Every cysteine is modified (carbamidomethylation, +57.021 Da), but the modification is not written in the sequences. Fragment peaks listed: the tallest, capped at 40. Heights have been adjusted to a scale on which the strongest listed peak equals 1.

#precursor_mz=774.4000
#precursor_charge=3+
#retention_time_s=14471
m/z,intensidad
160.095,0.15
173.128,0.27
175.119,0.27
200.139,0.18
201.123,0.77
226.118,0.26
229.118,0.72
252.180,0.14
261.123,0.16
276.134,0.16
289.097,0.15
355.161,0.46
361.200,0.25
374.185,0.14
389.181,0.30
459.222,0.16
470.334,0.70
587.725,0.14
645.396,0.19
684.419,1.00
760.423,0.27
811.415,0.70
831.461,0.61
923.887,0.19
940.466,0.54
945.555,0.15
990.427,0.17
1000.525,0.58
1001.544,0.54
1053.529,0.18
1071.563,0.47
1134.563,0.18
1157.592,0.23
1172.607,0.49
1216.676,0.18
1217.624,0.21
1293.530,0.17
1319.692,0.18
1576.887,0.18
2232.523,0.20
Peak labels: 173.128 a2, 175.119 y1, 201.123 b2, 361.200 y2, 684.419 y5, 1000.525 y8, 1071.563 y9, 1172.607 y10, 1319.692 y11
Ranked matches:
1) SLSAVCRDLFTASNDPLLWR (prob. 0.90)
Modified residues: only the fixed ones
Mass error: +6.4 ppm
Intensity explained: 33%
Bonds covered: 8 of 19
Organism: Homo sapiens
Observed mass: 2320.178 Da

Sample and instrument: Organism(s): Homo sapiens. Recorded for this sample: material: eutopic endometrial stromal cells; clinical group: control (no endometriosis); method: SILAC spike-in standard, Q Exactive LC-MS/MS. Fragmentation | HCD.